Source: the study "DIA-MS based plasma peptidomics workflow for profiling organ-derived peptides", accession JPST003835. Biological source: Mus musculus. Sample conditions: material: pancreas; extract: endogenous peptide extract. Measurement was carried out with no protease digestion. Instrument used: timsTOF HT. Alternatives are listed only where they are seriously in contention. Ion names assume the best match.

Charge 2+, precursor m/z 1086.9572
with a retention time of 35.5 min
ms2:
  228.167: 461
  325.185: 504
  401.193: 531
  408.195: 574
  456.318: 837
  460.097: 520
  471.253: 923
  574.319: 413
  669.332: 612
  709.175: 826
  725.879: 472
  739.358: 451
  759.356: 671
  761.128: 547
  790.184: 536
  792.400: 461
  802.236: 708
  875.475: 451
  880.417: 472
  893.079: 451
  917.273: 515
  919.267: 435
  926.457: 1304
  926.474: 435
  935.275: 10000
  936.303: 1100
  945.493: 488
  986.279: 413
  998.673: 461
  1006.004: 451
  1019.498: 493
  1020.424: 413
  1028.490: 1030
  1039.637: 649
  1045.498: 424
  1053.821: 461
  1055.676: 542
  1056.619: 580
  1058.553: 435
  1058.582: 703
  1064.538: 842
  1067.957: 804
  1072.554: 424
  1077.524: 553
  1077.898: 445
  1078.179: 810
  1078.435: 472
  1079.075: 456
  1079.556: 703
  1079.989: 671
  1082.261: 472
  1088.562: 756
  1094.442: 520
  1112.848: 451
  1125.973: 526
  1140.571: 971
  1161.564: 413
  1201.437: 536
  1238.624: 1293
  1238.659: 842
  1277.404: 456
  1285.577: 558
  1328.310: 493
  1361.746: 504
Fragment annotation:
a3	228.167
y6	709.175
y8-H2O	917.273
y8	935.275
b18++	1020.424
p-NH3++	1078.435
b11	1238.659
Ranking:
  AALLEEHDIFVPEDDDDDD (60%)
  other (40%)
Precursor neutral mass: 2171.900 Da